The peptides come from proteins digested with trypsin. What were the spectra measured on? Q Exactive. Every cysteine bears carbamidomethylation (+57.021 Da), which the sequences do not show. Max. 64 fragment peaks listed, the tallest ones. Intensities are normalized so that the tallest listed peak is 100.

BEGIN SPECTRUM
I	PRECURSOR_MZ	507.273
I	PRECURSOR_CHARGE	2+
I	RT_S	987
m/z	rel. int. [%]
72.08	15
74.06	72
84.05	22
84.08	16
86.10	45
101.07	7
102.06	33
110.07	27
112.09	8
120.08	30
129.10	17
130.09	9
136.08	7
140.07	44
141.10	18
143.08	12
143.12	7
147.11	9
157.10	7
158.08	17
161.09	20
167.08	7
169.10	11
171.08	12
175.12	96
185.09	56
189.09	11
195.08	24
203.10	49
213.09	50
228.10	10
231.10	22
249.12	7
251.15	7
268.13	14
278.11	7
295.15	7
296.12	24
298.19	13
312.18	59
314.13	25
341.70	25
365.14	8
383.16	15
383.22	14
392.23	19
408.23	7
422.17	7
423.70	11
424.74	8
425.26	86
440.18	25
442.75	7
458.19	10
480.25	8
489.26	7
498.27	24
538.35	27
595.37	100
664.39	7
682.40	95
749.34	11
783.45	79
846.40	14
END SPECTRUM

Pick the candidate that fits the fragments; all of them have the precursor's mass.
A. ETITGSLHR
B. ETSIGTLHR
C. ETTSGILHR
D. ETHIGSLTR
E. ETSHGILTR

Option C: ETTSGILHR.

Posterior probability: 99%
Assigned peaks: 595.37 (y5) | 175.12 (y1) | 682.40 (y6) | 425.26 (y3) | 783.45 (y7) | 74.06 (imm. T) | 312.18 (y2) | 213.09 (b2-H2O) | 203.10 (a2) | 86.10 (imm. L/I) | 102.06 (a1) | 538.35 (y4) | 110.07 (imm. H) | 314.13 (b3-H2O) | 341.70 (y6^2+) | 498.27 (parent-H2O^2+) | 231.10 (b2) | 84.05 (imm. E-H2O) | 161.09 (internal TS-CO) | 392.23 (y7^2+) | 383.22 (y7-H2O^2+) | 298.19 (y5^2+) | 171.08 (internal TS-H2O) | 189.09 (internal TS) | 458.19 (b5-H2O) | 112.09 (imm. R-NH3) | 408.23 (y3-NH3) | 295.15 (y2-NH3) | 251.15 (internal LH) | 664.39 (y6-H2O) | 442.75 (y8^2+)